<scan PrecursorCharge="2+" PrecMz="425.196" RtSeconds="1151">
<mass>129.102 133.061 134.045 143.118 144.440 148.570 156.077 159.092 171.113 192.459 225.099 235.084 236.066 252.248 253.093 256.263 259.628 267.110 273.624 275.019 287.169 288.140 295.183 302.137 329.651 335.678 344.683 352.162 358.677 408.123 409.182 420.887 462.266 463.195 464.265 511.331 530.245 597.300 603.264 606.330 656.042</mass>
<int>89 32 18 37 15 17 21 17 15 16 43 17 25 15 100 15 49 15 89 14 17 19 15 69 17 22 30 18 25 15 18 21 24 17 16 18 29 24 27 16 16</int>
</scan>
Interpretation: DHVGHGLD (99%)
Modified residues: none; Theoretical neutral mass: 848.3777 Da; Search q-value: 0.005; Protein: Uncharacterized protein LOC113496134 (LOC113496134, A0A7E5VRY9); Position in protein: 590-597; Observed mass: 848.377 Da; Cleavage: one end was not made by the enzyme
Marked peaks:
134.045,y1
225.099,a2
235.084,b2-H2O
253.093,b2
273.624,b5²⁺
302.137,b6²⁺
352.162,b3
358.677,b7²⁺
409.182,b4
597.300,y6
603.264,b6

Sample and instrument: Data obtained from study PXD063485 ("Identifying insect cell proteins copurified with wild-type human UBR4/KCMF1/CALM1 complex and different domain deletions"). Origin (species): Trichoplusia ni. Recorded for this sample: strain: High Five cells; material: purified recombinant human UBR4/KCMF1/CALM1 complex with copurified insect proteins; extract: HisTrap affinity and size-exclusion purification. Proteolysis: Asp-N. MS2 spectra: HCD, acquired on Orbitrap Exploris 480.